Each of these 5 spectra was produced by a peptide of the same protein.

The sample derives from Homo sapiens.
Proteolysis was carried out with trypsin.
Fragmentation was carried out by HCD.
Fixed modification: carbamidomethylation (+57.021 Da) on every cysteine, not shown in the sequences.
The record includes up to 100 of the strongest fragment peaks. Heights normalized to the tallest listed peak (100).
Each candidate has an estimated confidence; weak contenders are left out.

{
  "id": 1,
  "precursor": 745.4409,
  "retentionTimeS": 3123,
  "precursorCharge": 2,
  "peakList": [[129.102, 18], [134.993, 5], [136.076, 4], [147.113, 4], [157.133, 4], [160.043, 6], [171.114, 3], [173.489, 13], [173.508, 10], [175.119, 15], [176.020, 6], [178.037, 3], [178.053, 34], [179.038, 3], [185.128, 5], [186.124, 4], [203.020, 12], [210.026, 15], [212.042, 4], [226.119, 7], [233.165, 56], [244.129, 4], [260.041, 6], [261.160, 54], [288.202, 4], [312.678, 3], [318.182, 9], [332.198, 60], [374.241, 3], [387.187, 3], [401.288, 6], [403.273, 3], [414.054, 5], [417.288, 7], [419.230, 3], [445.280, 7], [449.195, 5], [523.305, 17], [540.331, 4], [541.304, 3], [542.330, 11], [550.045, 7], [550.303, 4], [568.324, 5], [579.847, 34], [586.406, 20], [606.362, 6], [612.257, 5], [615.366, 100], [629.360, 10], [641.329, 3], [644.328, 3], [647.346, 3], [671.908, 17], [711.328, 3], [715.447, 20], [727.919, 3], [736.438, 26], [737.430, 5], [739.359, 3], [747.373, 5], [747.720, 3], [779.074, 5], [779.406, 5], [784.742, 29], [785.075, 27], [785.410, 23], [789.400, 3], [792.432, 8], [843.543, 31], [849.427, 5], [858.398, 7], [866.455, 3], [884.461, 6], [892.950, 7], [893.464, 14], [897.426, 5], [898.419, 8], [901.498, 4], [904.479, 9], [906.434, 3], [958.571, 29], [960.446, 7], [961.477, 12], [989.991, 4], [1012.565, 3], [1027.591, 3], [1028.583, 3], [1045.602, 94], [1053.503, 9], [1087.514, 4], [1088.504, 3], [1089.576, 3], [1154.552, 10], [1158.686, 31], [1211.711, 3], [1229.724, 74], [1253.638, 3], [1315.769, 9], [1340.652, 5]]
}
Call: FIALSDKEGKLLR, 99%
Peak annotations: 175.119 y1 | 288.202 y2 | 401.288 y3 | 586.406 y5 | 715.447 y6 | 843.543 y7 | 958.571 y8 | 1045.602 y9 | 523.305 y9++ | 1158.686 y10 | 579.847 y10++ | 1229.724 y11 | 615.366 y11++ | 671.908 y12++ | 261.160 b2 | 332.198 b3 | 445.280 b4 | 647.346 b6 | 904.479 b8 | 1315.769 b12 | 1027.591 y9-H2O | 1028.583 y9-NH3 | 1211.711 y11-H2O | 606.362 y11-H2O++ | 233.165 a2 | 417.288 a4 | 736.438 precursor-H2O++ | 157.133 internal IA-CO | 185.128 internal IA | 186.124 internal GK | 244.129 internal DK | 387.187 internal ALSD

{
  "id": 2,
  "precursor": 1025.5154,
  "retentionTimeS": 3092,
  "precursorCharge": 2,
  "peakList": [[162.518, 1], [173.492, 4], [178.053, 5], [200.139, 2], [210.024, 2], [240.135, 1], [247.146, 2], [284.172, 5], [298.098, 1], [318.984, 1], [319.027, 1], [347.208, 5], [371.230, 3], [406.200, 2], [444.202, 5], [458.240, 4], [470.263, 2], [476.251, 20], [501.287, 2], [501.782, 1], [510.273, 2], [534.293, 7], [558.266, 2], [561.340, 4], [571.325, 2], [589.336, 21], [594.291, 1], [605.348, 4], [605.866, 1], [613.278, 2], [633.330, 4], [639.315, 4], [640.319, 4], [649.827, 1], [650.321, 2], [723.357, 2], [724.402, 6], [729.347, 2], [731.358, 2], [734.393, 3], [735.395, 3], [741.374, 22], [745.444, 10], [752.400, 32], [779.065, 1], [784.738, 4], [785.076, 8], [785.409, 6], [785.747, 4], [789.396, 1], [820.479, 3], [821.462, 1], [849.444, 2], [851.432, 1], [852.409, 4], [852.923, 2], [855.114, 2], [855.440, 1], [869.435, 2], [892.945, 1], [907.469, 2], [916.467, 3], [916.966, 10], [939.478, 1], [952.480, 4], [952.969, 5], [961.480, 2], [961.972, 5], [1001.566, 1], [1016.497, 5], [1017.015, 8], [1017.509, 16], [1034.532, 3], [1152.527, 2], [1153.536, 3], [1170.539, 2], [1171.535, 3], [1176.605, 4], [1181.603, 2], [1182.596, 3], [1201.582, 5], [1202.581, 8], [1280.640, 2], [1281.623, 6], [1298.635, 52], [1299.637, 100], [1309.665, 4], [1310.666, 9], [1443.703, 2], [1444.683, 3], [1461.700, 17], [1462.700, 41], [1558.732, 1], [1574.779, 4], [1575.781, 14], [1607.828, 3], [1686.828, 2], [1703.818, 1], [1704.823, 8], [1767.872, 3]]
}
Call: FAKEIYPGQFQPSLCHK, 99%
Peak annotations: 284.172 y2 | 444.202 y3 | 741.374 y6 | 869.435 y7 | 1016.497 y8 | 1201.582 y10 | 1298.635 y11 | 649.827 y11++ | 1461.700 y12 | 731.358 y12++ | 1574.779 y13 | 1703.818 y14 | 852.409 y14++ | 916.467 y15++ | 347.208 b3 | 476.251 b4 | 589.336 b5 | 752.400 b6 | 849.444 b7 | 1034.532 b9 | 1181.603 b10 | 1309.665 b11 | 952.480 b16++ | 723.357 y6-H2O | 851.432 y7-H2O | 1280.640 y11-H2O | 1281.623 y11-NH3 | 1443.703 y12-H2O | 1444.683 y12-NH3 | 907.469 y15-H2O++ | 458.240 b4-H2O | 571.325 b5-H2O | 734.393 b6-H2O | 1017.509 b9-NH3 | 561.340 a5 | 724.402 a6 | 821.462 a7 | 1017.015 precursor-NH3++ | 200.139 internal AK | 298.098 internal CH | 371.230 internal KEI | 406.200 internal EIY | 534.293 internal KEIY | 558.266 internal PGQFQ | 1182.596 b10 M+1

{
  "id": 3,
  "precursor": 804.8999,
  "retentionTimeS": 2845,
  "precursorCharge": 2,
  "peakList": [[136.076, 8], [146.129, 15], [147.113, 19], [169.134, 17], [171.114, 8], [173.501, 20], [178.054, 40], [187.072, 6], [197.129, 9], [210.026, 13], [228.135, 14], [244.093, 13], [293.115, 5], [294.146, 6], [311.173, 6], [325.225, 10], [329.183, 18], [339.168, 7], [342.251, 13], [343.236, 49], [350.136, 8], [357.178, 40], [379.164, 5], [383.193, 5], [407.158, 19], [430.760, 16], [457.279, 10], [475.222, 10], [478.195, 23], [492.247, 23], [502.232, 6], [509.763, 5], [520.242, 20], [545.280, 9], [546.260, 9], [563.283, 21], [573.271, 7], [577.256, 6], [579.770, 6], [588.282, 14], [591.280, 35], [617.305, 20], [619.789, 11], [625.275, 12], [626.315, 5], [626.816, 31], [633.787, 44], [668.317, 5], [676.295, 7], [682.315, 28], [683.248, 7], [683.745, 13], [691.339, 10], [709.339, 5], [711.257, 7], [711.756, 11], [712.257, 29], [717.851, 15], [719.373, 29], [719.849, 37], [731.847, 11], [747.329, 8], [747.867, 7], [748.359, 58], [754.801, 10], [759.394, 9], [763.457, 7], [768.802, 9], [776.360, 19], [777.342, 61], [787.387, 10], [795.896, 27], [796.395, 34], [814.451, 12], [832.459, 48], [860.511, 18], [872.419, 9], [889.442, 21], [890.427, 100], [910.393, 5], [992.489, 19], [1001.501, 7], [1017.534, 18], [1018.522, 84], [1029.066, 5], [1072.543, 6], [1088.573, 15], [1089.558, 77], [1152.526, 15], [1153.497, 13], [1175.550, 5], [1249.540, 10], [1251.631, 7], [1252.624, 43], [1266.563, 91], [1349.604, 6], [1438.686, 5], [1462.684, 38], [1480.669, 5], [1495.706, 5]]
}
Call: LGGEYAKLCCNPVK, 99%
Peak annotations: 147.113 y1 | 343.236 y3 | 457.279 y4 | 617.305 y5 | 777.342 y6 | 890.427 y7 | 1018.522 y8 | 509.763 y8++ | 1089.558 y9 | 545.280 y9++ | 1252.624 y10 | 626.816 y10++ | 691.339 y11++ | 1438.686 y12 | 719.849 y12++ | 1495.706 y13 | 748.359 y13++ | 171.114 b2 | 228.135 b3 | 357.178 b4 | 520.242 b5 | 591.280 b6 | 719.373 b7 | 832.459 b8 | 992.489 b9 | 1152.526 b10 | 1266.563 b11 | 633.787 b11++ | 682.315 b12++ | 1462.684 b13 | 731.847 b13++ | 325.225 y3-H2O | 1001.501 y8-NH3 | 339.168 b4-H2O | 502.232 b5-H2O | 573.271 b6-H2O | 814.451 b8-H2O | 1249.540 b11-NH3 | 625.275 b11-NH3++ | 329.183 a4 | 492.247 a5 | 563.283 a6 | 795.896 precursor-H2O++ | 796.395 precursor-NH3++ | 169.134 internal PV-CO | 187.072 internal GE | 197.129 internal PV | 244.093 internal GGE | 293.115 internal EY | 311.173 internal NPV | 350.136 internal GEY | 407.158 internal GGEY | 136.076 immonium Y

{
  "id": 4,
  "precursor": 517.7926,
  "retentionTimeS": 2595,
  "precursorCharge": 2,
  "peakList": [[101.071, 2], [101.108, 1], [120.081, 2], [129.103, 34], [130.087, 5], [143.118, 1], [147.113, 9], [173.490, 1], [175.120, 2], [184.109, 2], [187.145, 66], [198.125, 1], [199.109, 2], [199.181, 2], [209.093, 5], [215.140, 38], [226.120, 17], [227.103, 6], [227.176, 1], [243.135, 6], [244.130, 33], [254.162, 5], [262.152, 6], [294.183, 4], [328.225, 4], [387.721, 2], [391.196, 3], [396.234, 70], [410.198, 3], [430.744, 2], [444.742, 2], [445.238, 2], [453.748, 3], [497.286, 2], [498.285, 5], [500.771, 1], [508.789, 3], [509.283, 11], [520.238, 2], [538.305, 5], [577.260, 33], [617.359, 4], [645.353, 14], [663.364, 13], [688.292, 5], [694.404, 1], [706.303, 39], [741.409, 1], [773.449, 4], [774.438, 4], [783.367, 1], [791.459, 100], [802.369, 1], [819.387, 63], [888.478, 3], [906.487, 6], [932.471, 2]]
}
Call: KDPRPFFK, 99%
Peak annotations: 147.113 y1 | 294.183 y2 | 538.305 y4 | 694.404 y5 | 791.459 y6 | 396.234 y6++ | 906.487 y7 | 453.748 y7++ | 244.130 b2 | 497.286 b4 | 741.409 b6 | 888.478 b7 | 444.742 b7++ | 129.103 y1-H2O | 130.087 y1-NH3 | 774.438 y6-NH3 | 387.721 y6-NH3++ | 445.238 y7-NH3++ | 226.120 b2-H2O | 227.103 b2-NH3 | 101.108 a1 | 508.789 precursor-H2O++ | 509.283 precursor-NH3++ | 254.162 internal PR | 498.285 internal PRPF | 645.353 internal PRPFF | 120.081 immonium F

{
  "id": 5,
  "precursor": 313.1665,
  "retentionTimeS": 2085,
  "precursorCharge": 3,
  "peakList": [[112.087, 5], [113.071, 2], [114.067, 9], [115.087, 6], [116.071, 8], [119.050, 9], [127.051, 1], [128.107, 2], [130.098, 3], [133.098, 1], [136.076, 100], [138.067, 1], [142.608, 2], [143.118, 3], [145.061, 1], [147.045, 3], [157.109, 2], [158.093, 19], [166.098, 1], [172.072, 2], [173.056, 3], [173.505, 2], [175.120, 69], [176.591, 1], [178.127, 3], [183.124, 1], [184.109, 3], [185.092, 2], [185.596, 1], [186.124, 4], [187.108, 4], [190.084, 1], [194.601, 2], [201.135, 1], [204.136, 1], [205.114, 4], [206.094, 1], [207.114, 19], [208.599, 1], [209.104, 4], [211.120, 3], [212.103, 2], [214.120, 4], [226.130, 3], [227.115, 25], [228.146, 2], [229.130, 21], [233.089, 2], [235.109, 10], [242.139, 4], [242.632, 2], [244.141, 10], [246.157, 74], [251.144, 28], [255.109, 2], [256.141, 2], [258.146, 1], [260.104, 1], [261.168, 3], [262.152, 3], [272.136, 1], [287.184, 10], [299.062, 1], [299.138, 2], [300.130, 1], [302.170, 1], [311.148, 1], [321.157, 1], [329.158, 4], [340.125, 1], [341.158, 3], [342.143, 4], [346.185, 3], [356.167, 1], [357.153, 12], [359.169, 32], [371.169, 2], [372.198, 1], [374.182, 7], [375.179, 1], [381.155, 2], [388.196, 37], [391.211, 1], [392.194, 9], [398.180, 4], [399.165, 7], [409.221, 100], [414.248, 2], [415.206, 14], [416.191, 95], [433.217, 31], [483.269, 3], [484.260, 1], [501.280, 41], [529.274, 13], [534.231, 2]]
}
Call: SRDGIYAR, 98%
Peak annotations: 175.120 y1 | 246.157 y2 | 409.221 y3 | 205.114 y3++ | 244.141 b2 | 359.169 b3 | 416.191 b4 | 208.599 b4++ | 529.274 b5 | 157.109 y1-H2O | 158.093 y1-NH3 | 228.146 y2-H2O | 229.130 y2-NH3 | 391.211 y3-H2O | 392.194 y3-NH3 | 226.130 b2-H2O | 227.115 b2-NH3 | 341.158 b3-H2O | 342.143 b3-NH3 | 398.180 b4-H2O | 399.165 b4-NH3 | 388.196 a4 | 501.280 a5 | 145.061 internal DG-CO | 173.056 internal DG | 207.114 internal YA-CO | 235.109 internal YA | 272.136 internal RD | 329.158 internal RDG | 112.087 immonium R-NH3 | 136.076 immonium Y

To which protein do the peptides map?
NAD-dependent protein deacetylase sirtuin-1 (SIRT1, Q96EB6).

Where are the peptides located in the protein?
SRDGIYAR (275-282), KDPRPFFK (304-311), FAKEIYPGQFQPSLCHK (312-328), FIALSDKEGKLLR (329-341), LGGEYAKLCCNPVK (493-506).

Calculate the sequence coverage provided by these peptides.
8% coverage, from 60 of 747 residues.